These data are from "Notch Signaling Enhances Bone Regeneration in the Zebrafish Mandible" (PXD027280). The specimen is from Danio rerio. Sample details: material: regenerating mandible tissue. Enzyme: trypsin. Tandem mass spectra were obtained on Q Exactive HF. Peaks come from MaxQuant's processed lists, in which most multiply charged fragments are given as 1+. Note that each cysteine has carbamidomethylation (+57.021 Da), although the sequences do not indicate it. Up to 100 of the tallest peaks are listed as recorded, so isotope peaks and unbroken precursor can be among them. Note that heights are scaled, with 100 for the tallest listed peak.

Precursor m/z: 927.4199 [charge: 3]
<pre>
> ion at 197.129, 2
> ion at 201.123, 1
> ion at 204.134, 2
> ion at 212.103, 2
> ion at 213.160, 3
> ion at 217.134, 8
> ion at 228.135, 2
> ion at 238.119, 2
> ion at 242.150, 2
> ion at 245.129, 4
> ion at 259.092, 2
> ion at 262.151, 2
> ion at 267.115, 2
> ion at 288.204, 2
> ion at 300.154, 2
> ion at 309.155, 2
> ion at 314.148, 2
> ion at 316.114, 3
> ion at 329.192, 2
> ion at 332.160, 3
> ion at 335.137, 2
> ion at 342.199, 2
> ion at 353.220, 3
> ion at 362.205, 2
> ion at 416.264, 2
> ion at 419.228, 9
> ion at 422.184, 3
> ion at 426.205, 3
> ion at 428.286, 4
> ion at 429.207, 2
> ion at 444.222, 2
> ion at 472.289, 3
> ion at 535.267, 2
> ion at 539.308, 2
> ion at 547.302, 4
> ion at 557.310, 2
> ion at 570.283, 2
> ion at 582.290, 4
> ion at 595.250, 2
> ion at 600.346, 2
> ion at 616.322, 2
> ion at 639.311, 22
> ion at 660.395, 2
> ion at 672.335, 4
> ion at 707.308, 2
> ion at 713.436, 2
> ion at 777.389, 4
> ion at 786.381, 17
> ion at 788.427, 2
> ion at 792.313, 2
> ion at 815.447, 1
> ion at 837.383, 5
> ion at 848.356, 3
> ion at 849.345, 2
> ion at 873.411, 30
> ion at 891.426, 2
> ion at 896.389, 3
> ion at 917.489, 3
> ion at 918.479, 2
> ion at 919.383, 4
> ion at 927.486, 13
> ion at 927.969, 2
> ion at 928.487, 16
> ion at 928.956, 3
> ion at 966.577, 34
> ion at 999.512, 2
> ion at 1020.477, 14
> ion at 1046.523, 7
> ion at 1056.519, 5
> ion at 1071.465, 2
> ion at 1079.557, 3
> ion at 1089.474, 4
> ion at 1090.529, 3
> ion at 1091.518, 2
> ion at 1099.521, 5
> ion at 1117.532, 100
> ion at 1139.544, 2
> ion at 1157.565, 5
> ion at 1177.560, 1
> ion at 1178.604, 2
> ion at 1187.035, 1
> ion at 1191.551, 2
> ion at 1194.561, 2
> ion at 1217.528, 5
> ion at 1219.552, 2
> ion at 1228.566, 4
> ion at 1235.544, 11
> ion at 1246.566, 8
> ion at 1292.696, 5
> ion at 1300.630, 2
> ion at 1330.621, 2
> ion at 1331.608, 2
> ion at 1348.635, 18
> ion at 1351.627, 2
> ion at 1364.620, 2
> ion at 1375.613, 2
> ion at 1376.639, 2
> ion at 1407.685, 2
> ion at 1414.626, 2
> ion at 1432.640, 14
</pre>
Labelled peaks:
mz,ion
204.134,y2 +GK
362.205,y4 +GT
419.228,y5 +G
582.290,y6 +Y
639.311,y7 +G
786.381,y8 +F
873.411,y9 +S
1020.477,y10 +F
1117.532,y11 +P
1246.566,y12 +E
1375.613,y13 +E
1432.640,y14 +G
837.383,y16(2+) +QL
444.222,b4
557.310,b5 +L
672.335,b6 +D
919.383,b8 +SC
1235.544,b11 +STQ
1348.635,b12 +L
1099.521,y11-H2O
1228.566,y12-H2O
1414.626,y14-H2O
539.308,b5-H2O
1089.474,b10-H2O
1217.528,b11-H2O
1330.621,b12-H2O
1331.608,b12-NH3
329.192,a3
201.123,int. SL
217.134,int. PF-CO
242.150,int. QL
245.129,int. PF
259.092,int. EE
300.154,int. LGE
314.148,int. PFS-H2O
316.114,int. GEE
332.160,int. PFS
335.137,int. GYGG
Possible identities:
1) IGWSLDSCSTQLGEEPFSFGYGGTGK (prob. 0.99)
Elemental formula: C123H178N30O42S
Calculated monoisotopic mass: 2779.2436 Da
Share of listed intensity explained: 62%
Bond coverage: 18 of 25
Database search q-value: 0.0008
From protein: Heterogeneous nuclear ribonucleoprotein U-like protein 1 (hnrnpul1l, A0A8M1RF06)
Protein positions: 342-367
Organism: Danio rerio
Residues whose order the peaks leave open: I1-S4, S7-C8, S9-T10, G23-T24, G25-K26